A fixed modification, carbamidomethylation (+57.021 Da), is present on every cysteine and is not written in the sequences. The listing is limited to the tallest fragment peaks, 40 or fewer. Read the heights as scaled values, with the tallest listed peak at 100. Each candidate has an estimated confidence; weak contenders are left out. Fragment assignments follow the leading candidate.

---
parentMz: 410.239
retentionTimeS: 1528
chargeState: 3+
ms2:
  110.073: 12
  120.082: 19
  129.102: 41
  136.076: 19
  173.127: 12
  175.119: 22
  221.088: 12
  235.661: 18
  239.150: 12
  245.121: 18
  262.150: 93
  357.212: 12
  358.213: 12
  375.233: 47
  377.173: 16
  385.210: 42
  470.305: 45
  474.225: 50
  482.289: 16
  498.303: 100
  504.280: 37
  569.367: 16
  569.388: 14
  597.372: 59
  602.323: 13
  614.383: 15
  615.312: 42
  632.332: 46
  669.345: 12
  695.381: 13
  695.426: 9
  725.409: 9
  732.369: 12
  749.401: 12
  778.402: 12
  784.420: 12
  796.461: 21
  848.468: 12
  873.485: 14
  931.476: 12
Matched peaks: b(4) (498.30); y(2) (262.15); b(5) (597.37); y(3) (375.23); y(5) (632.33); a(4) (470.31); y(5)-NH3 (615.31); y(4) (504.28); y(1) (175.12); y(2)-NH3 (245.12); y(3)-NH3 (358.21); b(2)-NH3 (239.15)
Leading candidate: VREIVQELSR
Posterior probability: 99%
Mods: none
Calculated monoisotopic mass: 1227.6935 Da
Backbone bonds with an ion: 6 of 9
Neutral mass: 1227.695 Da
Residues the ladder does not order: V1-I4

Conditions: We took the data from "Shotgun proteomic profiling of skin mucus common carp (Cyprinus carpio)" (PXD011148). Derived from Cyprinus carpio. Experimental condition: material: skin mucus; treatment: Ichthyophthirius multifiliis exposure by cohabitation; time: 1 day post-exposure; group: exposed 1 day. Protease for the digest: trypsin. Data acquired on TripleTOF 5600.